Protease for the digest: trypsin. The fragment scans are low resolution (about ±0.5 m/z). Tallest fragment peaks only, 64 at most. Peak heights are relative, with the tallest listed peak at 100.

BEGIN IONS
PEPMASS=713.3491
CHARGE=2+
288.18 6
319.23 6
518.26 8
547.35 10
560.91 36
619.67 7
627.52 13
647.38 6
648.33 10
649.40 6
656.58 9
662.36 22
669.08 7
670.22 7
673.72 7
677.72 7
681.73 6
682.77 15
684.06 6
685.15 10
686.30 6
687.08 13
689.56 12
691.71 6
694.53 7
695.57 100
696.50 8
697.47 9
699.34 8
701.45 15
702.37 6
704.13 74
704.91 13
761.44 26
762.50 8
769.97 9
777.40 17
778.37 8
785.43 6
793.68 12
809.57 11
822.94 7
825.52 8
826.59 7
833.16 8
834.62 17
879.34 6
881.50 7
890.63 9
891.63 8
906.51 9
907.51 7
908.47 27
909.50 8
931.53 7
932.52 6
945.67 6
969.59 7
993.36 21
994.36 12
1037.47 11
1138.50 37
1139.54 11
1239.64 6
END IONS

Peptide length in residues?
Number of residues: 12.

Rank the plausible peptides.
WTTEFVDSALEK
Estimated confidence: very strong
Close rivals: none found

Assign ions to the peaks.
547.35 is y5 | 662.36 is y6 | 761.44 is y7 | 908.47 is y8 | 1138.50 is y10 | 1239.64 is y11 | 288.18 is b2 | 518.26 is b4 | 879.34 is b7 | 560.91 is y10-H2O^2+ | 647.38 is b5-H2O | 1037.47 is b9 or y9 | 704.13 is p-H2O^2+ | 762.50 is y7 iso1 | 909.50 is y8 iso1 | 1139.54 is y10 iso1

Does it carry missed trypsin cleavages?
No missed sites.